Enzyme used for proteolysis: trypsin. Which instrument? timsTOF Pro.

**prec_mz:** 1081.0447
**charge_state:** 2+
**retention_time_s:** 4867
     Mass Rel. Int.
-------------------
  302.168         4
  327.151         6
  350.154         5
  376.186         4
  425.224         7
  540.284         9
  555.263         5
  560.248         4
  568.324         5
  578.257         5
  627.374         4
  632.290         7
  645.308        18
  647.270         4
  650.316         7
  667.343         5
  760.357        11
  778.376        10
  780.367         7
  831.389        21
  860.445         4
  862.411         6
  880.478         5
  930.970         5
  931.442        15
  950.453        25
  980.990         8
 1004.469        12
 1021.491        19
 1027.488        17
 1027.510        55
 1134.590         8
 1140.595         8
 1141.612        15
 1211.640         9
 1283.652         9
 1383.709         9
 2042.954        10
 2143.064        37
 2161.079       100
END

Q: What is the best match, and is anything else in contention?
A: SLTYGQGATAALPVWGYFMK (confident)

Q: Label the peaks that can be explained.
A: 425.22 -> y(3); 645.31 -> y(5); 831.39 -> y(6); 1027.51 -> y(8); 1140.60 -> y(9); 1211.64 -> y(10); 1383.71 -> y(12); 980.99 -> y(18)²⁺; 302.17 -> b(3); 650.32 -> b(6); 778.38 -> b(8); 950.45 -> b(10); 1021.49 -> b(11); 1134.59 -> b(12); 760.36 -> b(8)-H2O; 1004.47 -> b(11)-NH3; 2161.08 -> precursor

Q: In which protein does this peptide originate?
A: Penicillin-binding protein 1A (mrcA, Q8KRN9), residues 700 to 719.

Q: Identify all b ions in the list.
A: b3, b6, b8, b10, b11 and b12.